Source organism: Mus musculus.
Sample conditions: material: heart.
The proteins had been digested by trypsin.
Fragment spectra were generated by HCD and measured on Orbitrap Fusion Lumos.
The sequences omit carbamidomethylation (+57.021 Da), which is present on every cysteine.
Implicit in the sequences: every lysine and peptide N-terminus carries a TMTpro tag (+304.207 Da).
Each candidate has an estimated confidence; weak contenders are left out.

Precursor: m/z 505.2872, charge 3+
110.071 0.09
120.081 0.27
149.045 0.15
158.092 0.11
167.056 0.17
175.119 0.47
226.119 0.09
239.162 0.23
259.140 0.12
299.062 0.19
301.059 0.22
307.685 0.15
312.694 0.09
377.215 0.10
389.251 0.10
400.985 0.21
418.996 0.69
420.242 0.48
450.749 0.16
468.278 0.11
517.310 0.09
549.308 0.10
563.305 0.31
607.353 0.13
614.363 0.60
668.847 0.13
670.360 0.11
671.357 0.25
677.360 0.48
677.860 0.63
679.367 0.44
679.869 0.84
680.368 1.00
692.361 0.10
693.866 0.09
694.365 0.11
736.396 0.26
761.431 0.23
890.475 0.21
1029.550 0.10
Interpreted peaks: {"175.12": "y1 +R", "389.25": "y3 +LT", "517.31": "y4 +Q", "614.36": "y5 +P", "307.69": "y5^2+", "761.43": "y6 +F", "890.48": "y7 +E", "468.28": "b1 +Y", "312.69": "b2^2+ +R", "377.22": "b3^2+ +E", "450.75": "b4^2+ +F", "563.31": "b6^2+ +PQ", "158.09": "y1-NH3", "259.14": "y2-NH3", "1029.55": "y8-NH3", "607.35": "b2-NH3", "736.40": "b3-NH3", "120.08": "imm. F"}
Ranked matches: {"YREFPQLTR": "very high"}
Monoisotopic mass: 1512.8374 Da; Error: +1.6 ppm; Intensity explained: 35%; Backbone bonds with an ion: 7 of 8; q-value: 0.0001; Protein: NADH dehydrogenase [ubiquinone] 1 beta subcomplex subunit 2, mitochondrial (Ndufb2, Q9CPU2); Protein positions: 44-52; Taxon: Mus musculus; Order taken from the database: L7-T8